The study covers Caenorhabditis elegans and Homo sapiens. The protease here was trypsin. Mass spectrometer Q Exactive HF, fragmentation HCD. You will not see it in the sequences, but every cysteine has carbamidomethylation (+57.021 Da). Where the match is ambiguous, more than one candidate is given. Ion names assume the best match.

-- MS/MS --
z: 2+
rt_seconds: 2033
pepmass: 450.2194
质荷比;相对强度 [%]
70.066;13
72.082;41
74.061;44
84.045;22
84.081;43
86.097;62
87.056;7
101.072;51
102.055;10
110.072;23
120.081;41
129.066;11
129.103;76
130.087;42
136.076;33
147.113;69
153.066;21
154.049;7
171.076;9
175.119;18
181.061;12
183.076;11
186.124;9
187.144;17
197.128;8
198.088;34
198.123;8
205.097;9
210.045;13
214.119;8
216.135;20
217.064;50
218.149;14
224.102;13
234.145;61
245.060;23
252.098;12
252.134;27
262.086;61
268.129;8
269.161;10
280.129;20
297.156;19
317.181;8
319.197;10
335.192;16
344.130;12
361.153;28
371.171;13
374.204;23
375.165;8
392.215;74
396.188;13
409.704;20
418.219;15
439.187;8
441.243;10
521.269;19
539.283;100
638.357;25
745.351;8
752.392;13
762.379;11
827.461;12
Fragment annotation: 147.113 [y_1 +K]; 234.145 [y_2 +S]; 335.192 [y_3 +T]; 392.215 [y_4 +G]; 539.283 [y_5 +F]; 638.357 [y_6 +V]; 752.392 [y_7 +N]; 262.086 [b_2 +M[Oxidation]N]; 361.153 [b_3 +V]; 129.103 [y_1-H2O]; 130.087 [y_1-NH3]; 216.135 [y_2-H2O]; 317.181 [y_3-H2O]; 374.204 [y_4-H2O]; 521.269 [y_5-H2O]; 198.088 [b_2-CH4SO]; 245.060 [b_2-NH3]; 297.156 [b_3-CH4SO]; 344.130 [b_3-NH3]; 418.219 [precursor-CH4SO^2]; 186.124 [int(NV-CO)]; 205.097 [int(FG)]; 214.119 [int(NV)]; 72.082 [imm V]; 74.061 [imm T]; 84.081 [imm K-NH3]; 87.056 [imm N]; 120.081 [imm F]
Candidate sequences: {"M[Oxidation]NVFGTSK": "almost certain"}
Formula: C38H62N10O13S
Matched intensity: 60%
Bonds covered: 7 of 7
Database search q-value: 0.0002
Protein: Calcium-transporting ATPase (sca-1, G5EEK8)
Location: 456-463
Species: Caenorhabditis elegans